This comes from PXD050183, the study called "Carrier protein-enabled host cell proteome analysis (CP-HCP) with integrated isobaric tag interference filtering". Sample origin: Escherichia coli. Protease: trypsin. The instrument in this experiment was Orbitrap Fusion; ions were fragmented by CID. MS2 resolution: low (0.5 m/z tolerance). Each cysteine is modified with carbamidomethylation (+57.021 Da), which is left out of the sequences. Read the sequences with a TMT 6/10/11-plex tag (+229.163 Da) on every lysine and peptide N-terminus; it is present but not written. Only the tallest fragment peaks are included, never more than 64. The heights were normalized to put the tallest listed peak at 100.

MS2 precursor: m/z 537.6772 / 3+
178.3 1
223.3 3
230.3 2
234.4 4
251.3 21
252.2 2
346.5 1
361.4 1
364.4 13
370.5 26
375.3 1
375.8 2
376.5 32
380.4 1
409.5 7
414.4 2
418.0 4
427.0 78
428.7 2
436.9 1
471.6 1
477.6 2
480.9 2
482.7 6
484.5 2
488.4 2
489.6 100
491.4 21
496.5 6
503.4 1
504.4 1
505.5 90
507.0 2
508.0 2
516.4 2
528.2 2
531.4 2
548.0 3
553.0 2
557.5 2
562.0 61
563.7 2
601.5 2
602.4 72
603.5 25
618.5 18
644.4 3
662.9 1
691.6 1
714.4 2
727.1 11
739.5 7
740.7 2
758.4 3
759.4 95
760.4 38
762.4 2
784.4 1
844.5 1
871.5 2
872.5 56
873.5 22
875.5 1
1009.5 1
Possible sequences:
#1 GPFIDLHLLK, probability 99%
Modified residues: only the fixed ones | Formula: C72[13C]8H129N15[15N]2O17 | Error: +8.4 ppm | Bond coverage: 6 of 9 | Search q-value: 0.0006 | Species: Escherichia coli
Peak assignments: [(759.4, "b5"), (505.5, "b7^2"), (427.0, "y5^2"), (602.4, "y3"), (562.0, "b8^2"), (872.5, "b6"), (760.4, "b5 isotope"), (370.5, "y4^2"), (603.5, "y3 isotope"), (873.5, "b6 isotope"), (618.5, "b9^2"), (739.5, "y4"), (496.5, "b7-18^2"), (644.4, "b4"), (740.7, "y4 isotope"), (553.0, "b8-18^2"), (1009.5, "b7")]